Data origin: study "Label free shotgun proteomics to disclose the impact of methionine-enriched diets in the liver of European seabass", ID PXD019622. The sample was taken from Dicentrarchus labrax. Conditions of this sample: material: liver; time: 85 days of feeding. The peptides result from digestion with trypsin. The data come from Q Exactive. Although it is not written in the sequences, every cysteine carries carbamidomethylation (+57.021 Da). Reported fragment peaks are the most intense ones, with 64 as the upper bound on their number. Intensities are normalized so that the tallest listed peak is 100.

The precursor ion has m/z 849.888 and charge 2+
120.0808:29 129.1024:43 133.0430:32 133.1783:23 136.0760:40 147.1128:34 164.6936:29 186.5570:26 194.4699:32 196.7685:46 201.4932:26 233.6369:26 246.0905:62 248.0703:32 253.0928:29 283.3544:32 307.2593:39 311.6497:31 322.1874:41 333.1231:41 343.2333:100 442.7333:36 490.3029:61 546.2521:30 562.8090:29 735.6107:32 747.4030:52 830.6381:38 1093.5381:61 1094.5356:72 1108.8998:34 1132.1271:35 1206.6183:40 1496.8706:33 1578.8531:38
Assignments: 120.0808 = imm F | 129.1024 = y1-18 | 133.0430 = imm C(cam) | 147.1128 = y1 | 246.0905 = b2 | 333.1231 = b3 | 343.2333 = y3 | 490.3029 = y4 | 747.4030 = y6 | 1093.5381 = y9 | 1094.5356 = y9 M+1 | 1206.6183 = y10
Putative peptide: MNSCLSQMEQFPVK, almost certain
Formula: C71H115N19O23S3; Bonds covered: 8 of 13; Protein: E3 ubiquitin-protein ligase (trip12, A0A8C4GF16); Measured neutral mass: 1697.761 Da; Residues whose order the peaks leave open: M1-N2, S6-M8, E9-Q10, P12-V13